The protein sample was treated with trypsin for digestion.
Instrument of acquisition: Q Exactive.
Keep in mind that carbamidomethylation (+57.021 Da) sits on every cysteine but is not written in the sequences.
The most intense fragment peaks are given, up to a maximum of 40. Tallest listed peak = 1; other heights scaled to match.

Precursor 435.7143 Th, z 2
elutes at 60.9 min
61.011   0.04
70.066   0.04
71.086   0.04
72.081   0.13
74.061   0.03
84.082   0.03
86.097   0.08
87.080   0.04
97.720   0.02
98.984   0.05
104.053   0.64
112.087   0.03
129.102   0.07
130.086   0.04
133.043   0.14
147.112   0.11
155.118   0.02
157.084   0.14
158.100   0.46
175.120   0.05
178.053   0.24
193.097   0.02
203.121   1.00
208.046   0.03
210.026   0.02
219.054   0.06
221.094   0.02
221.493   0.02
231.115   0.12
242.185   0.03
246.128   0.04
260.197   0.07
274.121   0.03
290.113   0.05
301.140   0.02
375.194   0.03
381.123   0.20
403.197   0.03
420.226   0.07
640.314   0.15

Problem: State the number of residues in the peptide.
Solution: 7 residues long.

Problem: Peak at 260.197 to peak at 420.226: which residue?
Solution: Gap of 160.029 observed, consistent with residue mass 160.031 for cysteine (C) with carbamidomethylation.

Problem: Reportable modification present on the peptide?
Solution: Nope.

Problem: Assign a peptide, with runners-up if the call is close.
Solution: MVGYCLK (probable, 90%)

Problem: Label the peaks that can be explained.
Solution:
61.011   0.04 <unknown>
70.066   0.04 <unknown>
71.086   0.04 <unknown>
72.081   0.13 <immonium V>
74.061   0.03 <unknown>
84.082   0.03 <immonium K-NH3>
86.097   0.08 <immonium L/I>
87.080   0.04 <unknown>
97.720   0.02 <unknown>
98.984   0.05 <unknown>
104.053   0.64 <immonium M>
112.087   0.03 <unknown>
129.102   0.07 <y1-H2O>
130.086   0.04 <y1-NH3>
133.043   0.14 <immonium C(cam)>
147.112   0.11 <y1>
155.118   0.02 <unknown>
157.084   0.14 <unknown>
158.100   0.46 <unknown>
175.120   0.05 <unknown>
178.053   0.24 <unknown>
193.097   0.02 <internal GY-CO>
203.121   1.00 <a2>
208.046   0.03 <unknown>
210.026   0.02 <unknown>
219.054   0.06 <unknown>
221.094   0.02 <internal GY>
221.493   0.02 <unknown>
231.115   0.12 <b2>
242.185   0.03 <y2-H2O>
246.128   0.04 <internal CL-CO>
260.197   0.07 <y2>
274.121   0.03 <internal CL>
290.113   0.05 <unknown>
301.140   0.02 <unknown>
375.194   0.03 <unknown>
381.123   0.20 <internal GYC>
403.197   0.03 <y3-NH3>
420.226   0.07 <y3>
640.314   0.15 <y5>

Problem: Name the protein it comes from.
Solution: Pyruvate dehydrogenase E1 component subunit beta (CHLRE_16g677026v5, A8JBC6), residues 242 to 248.